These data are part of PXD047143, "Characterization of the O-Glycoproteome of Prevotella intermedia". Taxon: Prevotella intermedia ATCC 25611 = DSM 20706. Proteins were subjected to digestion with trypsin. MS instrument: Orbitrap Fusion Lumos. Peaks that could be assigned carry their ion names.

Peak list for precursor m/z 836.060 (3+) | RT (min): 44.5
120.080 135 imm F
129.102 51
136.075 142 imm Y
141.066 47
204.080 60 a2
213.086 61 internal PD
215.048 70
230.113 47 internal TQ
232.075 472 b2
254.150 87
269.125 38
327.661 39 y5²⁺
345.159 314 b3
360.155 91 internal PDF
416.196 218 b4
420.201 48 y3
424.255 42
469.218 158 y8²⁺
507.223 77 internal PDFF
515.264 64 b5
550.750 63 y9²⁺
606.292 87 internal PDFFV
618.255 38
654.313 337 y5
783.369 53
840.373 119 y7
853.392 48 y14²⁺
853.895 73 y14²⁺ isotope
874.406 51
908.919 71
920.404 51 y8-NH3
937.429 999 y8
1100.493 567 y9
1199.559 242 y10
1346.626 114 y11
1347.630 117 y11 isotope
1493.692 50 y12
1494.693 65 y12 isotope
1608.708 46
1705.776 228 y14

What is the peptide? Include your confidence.
AC(cam)IAVGTQPDFFVYPGEPHNMR
ID confidence: 0.99

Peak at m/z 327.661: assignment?
The peak at m/z 327.661 is y5²⁺: the last 5 residues (PHNMR), charge 2+.

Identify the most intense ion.
That peak, m/z 937.429, is y8: the last 8 residues (PGEPHNMR), charge 1+.

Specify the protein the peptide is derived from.
S9 family peptidase (CLI71_08980, A0A2A6EE75), residues 693 to 714; the same sequence is also encoded elsewhere (other genes: 11).

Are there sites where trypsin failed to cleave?
Zero.